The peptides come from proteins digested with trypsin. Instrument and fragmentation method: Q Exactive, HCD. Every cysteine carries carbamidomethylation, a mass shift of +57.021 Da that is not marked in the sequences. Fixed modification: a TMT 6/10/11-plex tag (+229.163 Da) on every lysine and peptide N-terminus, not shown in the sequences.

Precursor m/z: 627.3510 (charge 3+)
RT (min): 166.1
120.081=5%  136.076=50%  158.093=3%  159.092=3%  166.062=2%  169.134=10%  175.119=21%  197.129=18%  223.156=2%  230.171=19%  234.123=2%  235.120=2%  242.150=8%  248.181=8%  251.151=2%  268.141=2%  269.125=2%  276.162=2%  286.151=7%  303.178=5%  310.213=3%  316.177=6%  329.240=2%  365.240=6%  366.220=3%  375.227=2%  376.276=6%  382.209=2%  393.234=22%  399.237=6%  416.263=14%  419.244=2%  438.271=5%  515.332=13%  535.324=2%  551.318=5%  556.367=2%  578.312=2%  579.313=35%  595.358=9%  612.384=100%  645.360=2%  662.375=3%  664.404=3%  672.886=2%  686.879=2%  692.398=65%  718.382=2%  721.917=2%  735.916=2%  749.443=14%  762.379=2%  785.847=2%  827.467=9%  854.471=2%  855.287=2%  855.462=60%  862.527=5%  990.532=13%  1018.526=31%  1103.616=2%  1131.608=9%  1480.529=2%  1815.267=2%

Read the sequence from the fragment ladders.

For precursor m/z 627.3510 and charge 3+: neutral mass 1879.031 Da.

Series: y; read from: C-terminus; start: water plus a proton (19.018):
y1 175.119: +156.101 = R
y2 303.178: +128.059 = Q
y3 416.263: +113.085 = L/I
y4 515.332: +99.069 = V
y5 612.384: +97.052 = P
y6 749.443: +137.059 = H
y7 862.527: +113.084 = L/I
What remains between the final y ion and the whole peptide (MH+)? 1017.51 = an unassigned stretch

The b series is read from the N-terminus and starts from a proton (1.007):
b1 393.234: +392.227 = Y with the terminal +229.16
b2 579.313: +186.079 = W
b3 692.398: +113.085 = L/I
b4 855.462: +163.064 = Y
b5 1018.526: +163.064 = Y
b6 1131.608: +113.082 = L/I

Peptide: YWLYYLHPVLQR | calculated mass: 1879.035 Da. Caveat: nothing in these steps tells L from I.

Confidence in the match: almost certain, 99%
Identified fragments:
136.076: imm(Y)
158.093: y1-NH3
159.092: imm(W)
169.134: int PV-CO
175.119: y1
197.129: int PV
223.156: int LH-CO
230.171: whole tag
235.120: int HP
242.150: int LQ
251.151: int LH
286.151: y2-NH3
303.178: y2
310.213: int PVL
365.240: a1
375.227: y6++
393.234: b1
399.237: y3-NH3
416.263: y3
438.271: int PVLQ
515.332: y4
551.318: a2
579.313: b2
595.358: y5-NH3
612.384: y5
664.404: a3
692.398: b3
749.443: y6
827.467: a4
855.462: b4
862.527: y7
990.532: a5
1018.526: b5
1103.616: a6
1131.608: b6